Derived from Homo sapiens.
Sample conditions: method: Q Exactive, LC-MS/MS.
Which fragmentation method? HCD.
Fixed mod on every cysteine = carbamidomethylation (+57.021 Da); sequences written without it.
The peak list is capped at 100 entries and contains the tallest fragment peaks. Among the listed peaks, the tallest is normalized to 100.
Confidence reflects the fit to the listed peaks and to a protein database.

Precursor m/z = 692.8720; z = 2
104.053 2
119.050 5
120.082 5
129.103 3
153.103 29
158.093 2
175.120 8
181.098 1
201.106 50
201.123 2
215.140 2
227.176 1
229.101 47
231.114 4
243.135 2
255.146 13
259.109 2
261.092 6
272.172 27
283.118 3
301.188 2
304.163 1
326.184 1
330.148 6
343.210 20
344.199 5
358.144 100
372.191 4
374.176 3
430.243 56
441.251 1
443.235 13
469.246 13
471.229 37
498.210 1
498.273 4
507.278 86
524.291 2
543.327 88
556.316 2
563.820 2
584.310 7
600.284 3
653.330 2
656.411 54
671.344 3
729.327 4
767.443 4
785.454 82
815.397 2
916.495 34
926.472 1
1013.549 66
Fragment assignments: 175.12 -> y1 +R, 272.17 -> y2 +P, 343.21 -> y3 +A, 430.24 -> y4 +S, 543.33 -> y5 +I, 656.41 -> y6 +I, 785.45 -> y7 +E, 916.50 -> y8 +M, 1013.55 -> y9 +P, 507.28 -> y9++, 563.82 -> y10++ +I, 259.11 -> b2 +[Gln->pyro-Glu]-QF, 372.19 -> b3 +I, 469.25 -> b4 +P, 600.28 -> b5 +M, 729.33 -> b6 +E, 158.09 -> y1-NH3, 255.15 -> y2-NH3, 326.18 -> y3-NH3, 767.44 -> y7-H2O, 498.27 -> y9-H2O++, 231.11 -> a2, 344.20 -> a3, 441.25 -> a4, 201.11 -> int PM-CO, 201.12 -> int IS, 215.14 -> int EI-CO, 227.18 -> int II, 229.10 -> int PM, 243.14 -> int EI, 261.09 -> int ME, 358.14 -> int PME, 374.18 -> int MEI, 471.23 -> int IPME, 584.31 -> int PMEII, 671.34 -> int PMEIIS, 104.05 -> M immonium, 120.08 -> F immonium
Best candidate: [Gln->pyro-Glu]-QFIPMEIISAPR 99%
PTMs: cyclisation to pyroglutamate on the N-terminus
Chemical formula: C64H101N15O17S
Theoretical neutral mass: 1383.7221 Da
Explained intensity: 92%
Species: Homo sapiens
Order not fixed by the main ion series: Q1-F2